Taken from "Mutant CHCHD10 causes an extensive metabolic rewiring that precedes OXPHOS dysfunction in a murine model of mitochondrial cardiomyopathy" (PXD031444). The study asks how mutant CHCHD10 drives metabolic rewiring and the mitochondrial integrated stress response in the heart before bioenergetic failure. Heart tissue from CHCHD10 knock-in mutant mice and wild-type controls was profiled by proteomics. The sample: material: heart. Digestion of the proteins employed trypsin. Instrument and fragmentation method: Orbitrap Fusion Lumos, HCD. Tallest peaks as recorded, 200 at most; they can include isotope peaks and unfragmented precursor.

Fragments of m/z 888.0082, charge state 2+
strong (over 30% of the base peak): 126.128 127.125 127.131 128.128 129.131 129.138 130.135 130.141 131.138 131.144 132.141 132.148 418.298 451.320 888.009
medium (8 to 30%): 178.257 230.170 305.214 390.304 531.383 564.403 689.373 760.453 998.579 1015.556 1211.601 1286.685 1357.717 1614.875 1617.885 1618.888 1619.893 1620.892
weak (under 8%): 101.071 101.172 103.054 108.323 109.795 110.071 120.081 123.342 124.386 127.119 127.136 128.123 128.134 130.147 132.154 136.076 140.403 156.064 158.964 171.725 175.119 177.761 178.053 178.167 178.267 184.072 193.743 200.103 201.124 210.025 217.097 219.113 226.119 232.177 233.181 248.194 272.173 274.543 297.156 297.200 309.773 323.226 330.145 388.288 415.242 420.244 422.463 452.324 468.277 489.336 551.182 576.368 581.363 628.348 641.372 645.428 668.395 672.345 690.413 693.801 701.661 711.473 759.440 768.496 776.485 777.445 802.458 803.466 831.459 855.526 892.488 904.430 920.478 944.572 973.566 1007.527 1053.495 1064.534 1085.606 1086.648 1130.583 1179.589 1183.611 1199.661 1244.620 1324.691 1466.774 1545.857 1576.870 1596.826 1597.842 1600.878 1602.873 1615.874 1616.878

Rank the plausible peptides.
[TMTpro]-LASNSPVLPQAFAR
Confidence: secure

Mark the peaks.
imm. Q 101.071
imm. F 120.081
tag reporter 126.128
tag reporter 127.119
tag reporter 127.125
tag reporter 127.131
tag reporter 127.136
tag reporter 128.123
tag reporter 128.128
tag reporter 128.134
tag reporter 129.131
tag reporter 129.138
tag reporter 130.135
tag reporter 130.141
tag reporter 130.147
tag reporter 131.138
tag reporter 131.144
tag reporter 132.141
tag reporter 132.148
tag reporter 132.154
y1 175.119
internal PQA 297.156
whole tag 305.214
a1 390.304
b1 418.298
b2 489.336
b3 576.368
y6-17 672.345
y6 689.373
b4 690.413
b5-18 759.440
b5 777.445
y7 802.458
parent(2+) 888.009
b7 973.566
y9 998.579
y10 1085.606
b8 1086.648
y11 1199.661
y12 1286.685
y13 1357.717

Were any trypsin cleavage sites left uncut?
There are none.

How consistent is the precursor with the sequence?
The error is -2.5 ppm relative to the theoretical m/z of 888.0104.